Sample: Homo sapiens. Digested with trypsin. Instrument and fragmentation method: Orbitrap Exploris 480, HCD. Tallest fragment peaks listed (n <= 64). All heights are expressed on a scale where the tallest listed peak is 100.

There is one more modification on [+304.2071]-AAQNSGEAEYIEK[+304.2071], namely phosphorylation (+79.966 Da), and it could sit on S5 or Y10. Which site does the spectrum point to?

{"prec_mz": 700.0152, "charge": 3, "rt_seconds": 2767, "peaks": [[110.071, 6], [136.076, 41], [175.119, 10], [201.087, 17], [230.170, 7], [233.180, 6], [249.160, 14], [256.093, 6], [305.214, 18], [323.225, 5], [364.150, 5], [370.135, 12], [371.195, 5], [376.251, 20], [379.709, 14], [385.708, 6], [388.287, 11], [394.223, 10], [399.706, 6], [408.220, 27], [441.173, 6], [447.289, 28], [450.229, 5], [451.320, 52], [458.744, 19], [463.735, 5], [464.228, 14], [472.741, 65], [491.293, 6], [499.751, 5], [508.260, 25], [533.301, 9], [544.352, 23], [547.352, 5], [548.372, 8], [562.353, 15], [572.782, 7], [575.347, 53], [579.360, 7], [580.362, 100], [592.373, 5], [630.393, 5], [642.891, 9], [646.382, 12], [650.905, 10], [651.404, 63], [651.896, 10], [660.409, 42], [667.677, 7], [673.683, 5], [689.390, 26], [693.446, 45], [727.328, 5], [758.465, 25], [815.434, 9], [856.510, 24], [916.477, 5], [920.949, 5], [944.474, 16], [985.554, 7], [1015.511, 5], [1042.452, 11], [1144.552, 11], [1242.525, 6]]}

Evidence: y4 at 856.510, y5 at 985.554 and b7 at 1042.452. Fits S5. Does not fit Y10. The modification is placed on S5, which gives [+304.2071]-AAQNS[+79.9663]GEAEYIEK[+304.2071].

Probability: 0.99
Identified fragments:
136.076  imm(Y)
201.087  internal EA
305.214  whole tag
364.150  internal AEY
376.251  b1
447.289  b2
451.320  y1
547.352  a3
562.353  y2-H2O
575.347  b3
580.362  y2
689.390  b4
693.446  y3
815.434  b6-H3PO4
856.510  y4
944.474  b7-H3PO4
985.554  y5
1015.511  b8-H3PO4
1042.452  b7
1144.552  b9-H3PO4
1242.525  b9